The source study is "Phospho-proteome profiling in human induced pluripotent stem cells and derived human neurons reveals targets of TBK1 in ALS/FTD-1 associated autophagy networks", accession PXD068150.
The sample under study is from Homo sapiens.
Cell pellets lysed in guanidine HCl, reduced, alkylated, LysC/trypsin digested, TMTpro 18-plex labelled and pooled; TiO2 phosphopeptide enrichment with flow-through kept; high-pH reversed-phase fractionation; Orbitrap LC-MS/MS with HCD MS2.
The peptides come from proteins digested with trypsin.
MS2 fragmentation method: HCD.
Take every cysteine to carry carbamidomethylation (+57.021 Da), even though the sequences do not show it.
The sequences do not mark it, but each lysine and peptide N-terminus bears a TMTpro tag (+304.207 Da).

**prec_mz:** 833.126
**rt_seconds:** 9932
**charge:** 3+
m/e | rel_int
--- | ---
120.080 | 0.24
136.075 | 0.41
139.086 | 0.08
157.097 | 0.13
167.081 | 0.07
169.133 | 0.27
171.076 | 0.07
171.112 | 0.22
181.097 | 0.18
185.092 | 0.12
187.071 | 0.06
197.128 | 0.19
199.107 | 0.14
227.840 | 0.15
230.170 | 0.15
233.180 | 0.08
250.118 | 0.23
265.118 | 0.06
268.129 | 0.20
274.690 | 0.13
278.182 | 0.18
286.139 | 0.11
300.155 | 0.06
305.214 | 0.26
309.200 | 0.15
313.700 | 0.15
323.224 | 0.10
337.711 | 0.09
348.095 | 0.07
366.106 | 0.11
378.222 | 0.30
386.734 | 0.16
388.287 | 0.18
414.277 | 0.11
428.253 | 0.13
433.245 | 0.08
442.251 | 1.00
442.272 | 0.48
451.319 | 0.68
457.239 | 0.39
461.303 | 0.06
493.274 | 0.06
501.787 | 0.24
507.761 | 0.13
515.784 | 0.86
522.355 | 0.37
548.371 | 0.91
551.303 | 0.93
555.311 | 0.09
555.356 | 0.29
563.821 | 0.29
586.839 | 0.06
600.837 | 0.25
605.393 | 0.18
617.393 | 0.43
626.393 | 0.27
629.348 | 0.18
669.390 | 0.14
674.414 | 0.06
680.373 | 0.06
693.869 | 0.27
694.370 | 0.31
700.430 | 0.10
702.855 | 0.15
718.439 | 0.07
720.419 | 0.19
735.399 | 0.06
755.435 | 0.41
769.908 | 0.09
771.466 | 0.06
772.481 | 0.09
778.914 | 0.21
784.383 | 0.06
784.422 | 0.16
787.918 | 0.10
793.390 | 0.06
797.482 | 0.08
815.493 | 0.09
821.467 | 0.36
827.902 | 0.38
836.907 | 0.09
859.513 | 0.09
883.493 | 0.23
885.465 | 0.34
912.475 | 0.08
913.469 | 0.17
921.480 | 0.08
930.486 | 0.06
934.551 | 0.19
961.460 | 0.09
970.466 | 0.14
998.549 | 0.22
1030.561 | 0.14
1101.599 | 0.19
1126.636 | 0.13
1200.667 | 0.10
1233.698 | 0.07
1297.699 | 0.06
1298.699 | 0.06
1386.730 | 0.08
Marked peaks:
y1: 451.319
y2: 522.355
y3: 669.390
y4: 784.422
y5: 885.465
y6: 998.549
y9: 1297.699
b1: 442.272
b2: 555.356
b2^2: 278.182
b3: 626.393
b3^2: 313.700
b4: 755.435
b4^2: 378.222
b5: 883.493
b5^2: 442.251
b6: 1030.561
b6^2: 515.784
b7: 1101.599
b7^2: 551.303
b8: 1200.667
b8^2: 600.837
b9^2: 629.348
b10: 1386.730
b10^2: 693.869
y3-CH4SO: 605.393
y4-CH4SO: 720.419
y5-CH4SO: 821.467
y6-CH4SO: 934.551
y9-CH4SO: 1233.698
b5-H2O^2: 433.245
a1: 414.277
int(VG): 157.097
int(AV): 171.112
int(GE): 187.071
int(VGE-H2O): 268.129
int(VGE): 286.139
int(GEI): 300.155
F immonium: 120.080
cleaved tag: 305.214
b10^2 isotope: 694.370
y9 isotope: 1298.699
Proposed sequence: HLAEQFAVGEIITDM[Oxidation]AK (confident, 99%)
PTMs: oxidation on M15
Monoisotopic mass: 2496.3543 Da
Backbone bonds with an ion: 16 of 16
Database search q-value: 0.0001
Source protein: Serine/threonine-protein kinase VRK1 (VRK1, Q99986)
Taxon: Homo sapiens
Residues the ladder does not order: none